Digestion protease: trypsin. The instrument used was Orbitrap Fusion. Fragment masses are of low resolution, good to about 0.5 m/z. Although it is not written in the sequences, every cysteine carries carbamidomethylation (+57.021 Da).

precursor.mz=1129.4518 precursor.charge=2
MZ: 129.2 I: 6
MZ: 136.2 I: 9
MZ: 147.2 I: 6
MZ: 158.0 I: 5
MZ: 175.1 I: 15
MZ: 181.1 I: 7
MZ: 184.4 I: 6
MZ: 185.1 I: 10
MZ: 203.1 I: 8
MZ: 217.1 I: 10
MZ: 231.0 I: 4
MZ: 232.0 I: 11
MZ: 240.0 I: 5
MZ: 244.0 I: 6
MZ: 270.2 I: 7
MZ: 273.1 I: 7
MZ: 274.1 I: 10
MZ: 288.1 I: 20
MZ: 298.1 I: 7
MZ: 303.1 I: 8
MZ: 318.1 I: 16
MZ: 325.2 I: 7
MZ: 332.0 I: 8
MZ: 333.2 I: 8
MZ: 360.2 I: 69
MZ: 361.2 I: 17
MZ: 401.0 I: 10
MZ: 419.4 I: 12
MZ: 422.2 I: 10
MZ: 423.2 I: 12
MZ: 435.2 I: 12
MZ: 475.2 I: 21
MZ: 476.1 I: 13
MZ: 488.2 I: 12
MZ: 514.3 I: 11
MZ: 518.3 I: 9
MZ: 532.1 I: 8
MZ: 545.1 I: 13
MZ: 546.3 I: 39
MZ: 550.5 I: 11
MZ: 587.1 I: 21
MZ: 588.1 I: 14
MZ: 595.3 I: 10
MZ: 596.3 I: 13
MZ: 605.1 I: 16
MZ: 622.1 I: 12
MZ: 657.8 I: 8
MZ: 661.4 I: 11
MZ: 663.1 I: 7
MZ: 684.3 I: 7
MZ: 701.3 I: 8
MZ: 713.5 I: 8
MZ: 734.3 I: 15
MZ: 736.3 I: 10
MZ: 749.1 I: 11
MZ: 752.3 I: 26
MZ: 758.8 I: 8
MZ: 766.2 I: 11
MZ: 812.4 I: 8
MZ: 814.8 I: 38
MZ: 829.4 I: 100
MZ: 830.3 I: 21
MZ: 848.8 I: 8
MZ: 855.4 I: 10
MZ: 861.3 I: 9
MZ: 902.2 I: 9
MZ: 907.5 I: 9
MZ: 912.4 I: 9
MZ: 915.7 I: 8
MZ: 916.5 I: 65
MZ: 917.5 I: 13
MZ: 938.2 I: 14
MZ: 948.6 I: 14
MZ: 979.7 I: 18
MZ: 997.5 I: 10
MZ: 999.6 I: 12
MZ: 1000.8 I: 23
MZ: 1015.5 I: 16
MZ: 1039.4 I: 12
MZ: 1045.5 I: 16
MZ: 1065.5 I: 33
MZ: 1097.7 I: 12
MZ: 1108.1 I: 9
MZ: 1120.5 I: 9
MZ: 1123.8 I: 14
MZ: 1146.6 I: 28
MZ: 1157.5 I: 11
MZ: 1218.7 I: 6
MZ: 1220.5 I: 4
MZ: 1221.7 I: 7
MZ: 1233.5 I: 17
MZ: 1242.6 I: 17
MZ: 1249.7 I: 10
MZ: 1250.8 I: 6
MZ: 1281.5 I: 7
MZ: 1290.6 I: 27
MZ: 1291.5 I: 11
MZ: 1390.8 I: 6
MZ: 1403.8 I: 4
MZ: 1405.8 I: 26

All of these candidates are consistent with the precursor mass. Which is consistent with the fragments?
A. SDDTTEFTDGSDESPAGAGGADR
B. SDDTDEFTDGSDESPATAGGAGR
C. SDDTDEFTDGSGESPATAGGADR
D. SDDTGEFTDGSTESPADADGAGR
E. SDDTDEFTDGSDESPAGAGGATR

Candidate D.

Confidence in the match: near certain
Peak annotations:
ion	m/z
y1 or a2	175.1
b2-H2O	185.1
b2	203.1
y2	232.0
y3	303.1
b3	318.1
y4	360.2
y4+i	361.2
y5	475.2
y6	546.3
b6-H2O	587.1
b6	605.1
y7	661.4
b7-H2O	734.3
b7	752.3
y9-NH3	812.4
y9	829.4
y9+i	830.3
y10	916.5
y10+i	917.5
a10	997.5
y11	1045.5
parent-H2O(2+)	1120.5
y12	1146.6
y13	1233.5
y14	1290.6
y14+i	1291.5